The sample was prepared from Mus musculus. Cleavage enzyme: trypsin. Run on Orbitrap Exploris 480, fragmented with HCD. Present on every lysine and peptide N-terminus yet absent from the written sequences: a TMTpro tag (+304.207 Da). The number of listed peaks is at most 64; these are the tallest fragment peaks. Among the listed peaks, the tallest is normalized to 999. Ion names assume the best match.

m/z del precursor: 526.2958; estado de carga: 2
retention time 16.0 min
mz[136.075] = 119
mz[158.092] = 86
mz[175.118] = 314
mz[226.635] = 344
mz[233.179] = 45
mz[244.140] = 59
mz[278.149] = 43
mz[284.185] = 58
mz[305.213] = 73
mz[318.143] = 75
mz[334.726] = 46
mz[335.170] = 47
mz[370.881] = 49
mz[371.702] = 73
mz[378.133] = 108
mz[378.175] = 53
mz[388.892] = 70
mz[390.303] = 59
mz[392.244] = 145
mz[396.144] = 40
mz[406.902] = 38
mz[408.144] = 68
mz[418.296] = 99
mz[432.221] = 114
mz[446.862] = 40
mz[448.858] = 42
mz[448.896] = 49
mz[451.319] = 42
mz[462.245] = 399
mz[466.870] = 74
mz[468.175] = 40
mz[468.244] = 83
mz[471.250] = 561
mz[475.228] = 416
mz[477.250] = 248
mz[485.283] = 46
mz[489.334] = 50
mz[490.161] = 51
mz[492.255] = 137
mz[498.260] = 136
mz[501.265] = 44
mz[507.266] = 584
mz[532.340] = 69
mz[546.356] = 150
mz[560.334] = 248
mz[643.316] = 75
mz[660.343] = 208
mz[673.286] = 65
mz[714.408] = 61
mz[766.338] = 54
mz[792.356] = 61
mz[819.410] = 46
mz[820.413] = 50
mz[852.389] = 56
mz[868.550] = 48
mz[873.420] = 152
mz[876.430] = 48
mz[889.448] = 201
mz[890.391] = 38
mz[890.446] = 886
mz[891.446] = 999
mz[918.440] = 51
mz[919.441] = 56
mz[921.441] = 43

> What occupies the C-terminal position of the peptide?
Arginine, written R.

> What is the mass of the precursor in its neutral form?
Neutral mass = 2 × (m/z − 1.00728) = 1050.577 Da.

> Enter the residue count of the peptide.
A total of 7 residues.

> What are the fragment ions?
m/z 175.118: y_1
m/z 492.255: y_4
m/z 660.343: y_6
m/z 392.244: b_1
m/z 560.334: b_3
m/z 714.408: b_5
m/z 158.092: y_1-NH3
m/z 378.175: y_3-NH3
m/z 475.228: y_4-NH3
m/z 643.316: y_6-NH3
m/z 532.340: a_3
m/z 318.143: internal PGY
m/z 136.075: Imm-Y
m/z 305.213: cleaved tag

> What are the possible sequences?
SPAPGYR
Confidence in the match: near certain, 99%

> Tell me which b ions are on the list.
b1, b3 and b5.

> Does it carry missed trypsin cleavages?
None present.

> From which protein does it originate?
LIM domain only 7 (Lmo7, A0AAQ4VMW3), residues 439 to 445.